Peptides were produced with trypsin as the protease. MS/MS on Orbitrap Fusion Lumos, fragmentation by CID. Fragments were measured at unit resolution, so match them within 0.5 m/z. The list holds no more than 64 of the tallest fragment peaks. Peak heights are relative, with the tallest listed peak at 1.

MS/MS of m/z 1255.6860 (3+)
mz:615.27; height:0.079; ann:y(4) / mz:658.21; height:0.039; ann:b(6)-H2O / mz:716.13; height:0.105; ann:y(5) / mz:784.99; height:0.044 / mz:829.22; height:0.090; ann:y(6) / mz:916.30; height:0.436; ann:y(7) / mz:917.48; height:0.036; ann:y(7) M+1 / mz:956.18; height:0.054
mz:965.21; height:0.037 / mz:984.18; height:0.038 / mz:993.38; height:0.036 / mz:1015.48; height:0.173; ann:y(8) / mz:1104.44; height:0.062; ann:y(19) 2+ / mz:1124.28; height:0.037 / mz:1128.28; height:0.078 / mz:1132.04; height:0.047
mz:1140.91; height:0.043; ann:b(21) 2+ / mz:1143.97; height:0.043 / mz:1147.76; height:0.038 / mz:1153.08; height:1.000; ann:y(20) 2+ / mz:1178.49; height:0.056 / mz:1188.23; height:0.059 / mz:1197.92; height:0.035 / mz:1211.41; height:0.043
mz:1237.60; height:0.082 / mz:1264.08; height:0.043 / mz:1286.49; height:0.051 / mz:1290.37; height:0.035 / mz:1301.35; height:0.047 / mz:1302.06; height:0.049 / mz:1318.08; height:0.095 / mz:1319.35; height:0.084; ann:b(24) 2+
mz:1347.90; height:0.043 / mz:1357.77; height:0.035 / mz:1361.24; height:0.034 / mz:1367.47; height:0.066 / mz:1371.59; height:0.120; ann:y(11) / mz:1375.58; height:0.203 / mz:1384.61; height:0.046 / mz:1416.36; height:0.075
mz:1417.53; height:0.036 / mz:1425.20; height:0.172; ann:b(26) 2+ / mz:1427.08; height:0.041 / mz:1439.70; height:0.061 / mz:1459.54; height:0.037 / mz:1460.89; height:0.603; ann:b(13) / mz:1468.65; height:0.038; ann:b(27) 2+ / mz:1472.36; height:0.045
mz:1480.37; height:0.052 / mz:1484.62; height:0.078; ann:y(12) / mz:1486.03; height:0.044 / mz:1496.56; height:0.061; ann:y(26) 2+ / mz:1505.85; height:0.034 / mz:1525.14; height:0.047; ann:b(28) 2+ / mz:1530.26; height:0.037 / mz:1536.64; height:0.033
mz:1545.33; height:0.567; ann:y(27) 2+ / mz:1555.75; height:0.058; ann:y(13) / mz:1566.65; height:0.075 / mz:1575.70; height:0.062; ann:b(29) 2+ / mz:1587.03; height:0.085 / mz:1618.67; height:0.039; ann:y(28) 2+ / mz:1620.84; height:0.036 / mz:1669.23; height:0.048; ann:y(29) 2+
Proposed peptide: ITVNTFPPQVHLLPPPSEELALNELVSLTC(nem)LVR (near certain, 99%)
Calculated monoisotopic mass: 3764.0223 Da
Mass error: +3.7 ppm
Observed mass: 3764.036 Da